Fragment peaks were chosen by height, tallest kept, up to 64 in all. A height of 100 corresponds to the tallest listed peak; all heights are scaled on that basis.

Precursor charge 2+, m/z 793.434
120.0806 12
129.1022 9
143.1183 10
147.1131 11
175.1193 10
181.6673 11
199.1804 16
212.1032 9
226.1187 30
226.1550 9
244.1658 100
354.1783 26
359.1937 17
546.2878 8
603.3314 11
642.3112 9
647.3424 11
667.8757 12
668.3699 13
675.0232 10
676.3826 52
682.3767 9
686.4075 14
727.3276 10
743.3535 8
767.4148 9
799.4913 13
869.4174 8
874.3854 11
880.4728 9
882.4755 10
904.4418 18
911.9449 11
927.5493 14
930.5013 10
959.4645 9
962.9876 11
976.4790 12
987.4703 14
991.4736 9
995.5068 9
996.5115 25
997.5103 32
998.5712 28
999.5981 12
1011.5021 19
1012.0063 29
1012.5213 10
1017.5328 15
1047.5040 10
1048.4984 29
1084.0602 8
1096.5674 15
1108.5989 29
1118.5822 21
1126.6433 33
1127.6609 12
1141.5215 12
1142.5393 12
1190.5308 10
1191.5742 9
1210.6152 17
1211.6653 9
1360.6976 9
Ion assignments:
ion	m/z
y1 +K	147.1131
y2 +P	244.1658
y3 +D	359.1937
y6 +TLI	686.4075
y7 +L	799.4913
y8 +Q	927.5493
y10 +QA	1126.6433
y12(2+) +PQ	676.3826
y1-H2O	129.1022
y2-H2O	226.1550
y12-NH3(2+)	667.8757
b10-H2O	1096.5674
internal PQQ	354.1783
imm(F)	120.0806
Sequence: FSPQQAQLTLIDPK (confident)
Chemical formula: C72H116N18O22
Calculated mass: 1584.8512 Da
Matched intensity: 33%
Cleavages seen: 8 of 13
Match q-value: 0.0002
From protein: ESX conserved component EccC2. ESX-2 type VII secretion system protein. Possible membrane protein (eccC2, O05450)
Species: Mycobacterium tuberculosis
Measured neutral mass: 1584.853 Da
Order not shown by the fragments: F1-S2, P3-Q4, Q5-A6, T9-I11
Looks chimeric with: IIELTSQVEALQSR [z=2] - y1 175.1193, y8 930.5013, y9 1017.5328, y10 1118.5822, y12 1360.6976

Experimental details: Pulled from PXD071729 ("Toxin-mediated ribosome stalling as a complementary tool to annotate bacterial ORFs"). Species of origin: Mycobacterium tuberculosis H37Rv. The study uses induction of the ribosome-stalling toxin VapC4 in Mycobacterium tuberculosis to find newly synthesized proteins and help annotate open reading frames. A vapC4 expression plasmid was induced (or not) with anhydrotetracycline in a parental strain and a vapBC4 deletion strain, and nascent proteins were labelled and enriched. Protease used: trypsin. Spectra were acquired on Orbitrap Eclipse.